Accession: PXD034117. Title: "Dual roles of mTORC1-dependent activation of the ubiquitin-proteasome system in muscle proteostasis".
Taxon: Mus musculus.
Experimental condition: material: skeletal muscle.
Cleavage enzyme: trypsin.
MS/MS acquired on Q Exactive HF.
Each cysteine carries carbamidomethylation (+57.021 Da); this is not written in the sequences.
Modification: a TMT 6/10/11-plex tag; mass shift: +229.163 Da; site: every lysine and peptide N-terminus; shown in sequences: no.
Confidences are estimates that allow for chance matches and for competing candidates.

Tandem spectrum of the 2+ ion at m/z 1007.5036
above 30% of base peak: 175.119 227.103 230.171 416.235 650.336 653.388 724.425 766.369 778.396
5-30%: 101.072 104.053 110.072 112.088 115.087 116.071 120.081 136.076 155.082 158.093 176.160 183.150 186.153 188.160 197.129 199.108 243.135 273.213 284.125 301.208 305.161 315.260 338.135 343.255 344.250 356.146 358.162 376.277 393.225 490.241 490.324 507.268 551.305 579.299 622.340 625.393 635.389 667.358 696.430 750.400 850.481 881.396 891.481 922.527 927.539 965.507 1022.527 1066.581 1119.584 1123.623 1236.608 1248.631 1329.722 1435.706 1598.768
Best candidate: ADYAQLLEDMQNAFR
Confidence in the match: firm
Molecular formula: C85[13C]4H137N22[15N]O28S; Monoisotopic mass: 2012.9829 Da; Mass error: +4.9 ppm; Bond coverage: 11 of 14; Protein's organism: Mus musculus; Neutral mass: 2012.993 Da
Fragment annotation: {"101.072": "imm(Q)", "104.053": "imm(M)", "112.088": "imm(R-NH3)", "120.081": "imm(F)", "136.076": "imm(Y)", "158.093": "y1-NH3", "175.119": "y1", "230.171": "tag ion", "243.135": "internal-LE", "273.213": "a1", "301.208": "b1", "305.161": "y2-NH3", "358.162": "internal-LED", "393.225": "y3", "416.235": "b2", "490.241": "y4-NH3", "507.268": "y4", "551.305": "a3", "579.299": "b3", "622.340": "a4", "650.336": "b4", "750.400": "a5", "766.369": "y6", "778.396": "b5", "881.396": "y7", "891.481": "b6", "1236.608": "y10", "1248.631": "b9", "1435.706": "y12", "1598.768": "y13"}
Likely also present: LFYAPTSGGPEELVPIPGNTNYAILR, 3+, precursor 1006.88. Ions: b2 490.324, y5 635.389, b3 653.388, b4 724.425, y7 850.481, b6 922.527, b8 1066.581